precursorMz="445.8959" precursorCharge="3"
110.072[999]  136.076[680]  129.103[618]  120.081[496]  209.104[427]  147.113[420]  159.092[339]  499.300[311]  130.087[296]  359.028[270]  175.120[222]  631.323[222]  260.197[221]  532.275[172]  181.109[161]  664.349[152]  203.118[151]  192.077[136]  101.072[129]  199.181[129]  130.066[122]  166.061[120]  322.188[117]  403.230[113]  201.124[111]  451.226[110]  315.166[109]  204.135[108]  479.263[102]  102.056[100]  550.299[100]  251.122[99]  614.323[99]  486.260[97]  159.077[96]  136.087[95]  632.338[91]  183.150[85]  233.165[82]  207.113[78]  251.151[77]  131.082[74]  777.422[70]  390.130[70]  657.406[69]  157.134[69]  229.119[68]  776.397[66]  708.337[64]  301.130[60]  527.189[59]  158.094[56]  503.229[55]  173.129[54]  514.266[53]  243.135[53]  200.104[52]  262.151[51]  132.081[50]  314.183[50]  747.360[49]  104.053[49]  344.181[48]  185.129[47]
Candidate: AHLEVHYQ[Ammonia-loss]DLK - 70%; another sequence or form - 30%
Peak labels: {"E immonium": 102.056, "H immonium": 110.072, "y1-H2O+": 129.103, "y1-NH3+": 130.087, "Y immonium": 136.076, "y1+": 147.113, "a2+": 181.109, "b2+": 209.104, "y2+": 260.197, "b3+": 322.188, "b6++": 344.181, "int(YQ[Ammonia-loss]D)": 390.130, "b4+": 451.226, "int(HLEV)": 479.263, "y4+": 486.260, "int(HYQ[Ammonia-loss]D)": 527.189, "b5+": 550.299}

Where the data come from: Digestion: trypsin. Precursor fragmentation: HCD.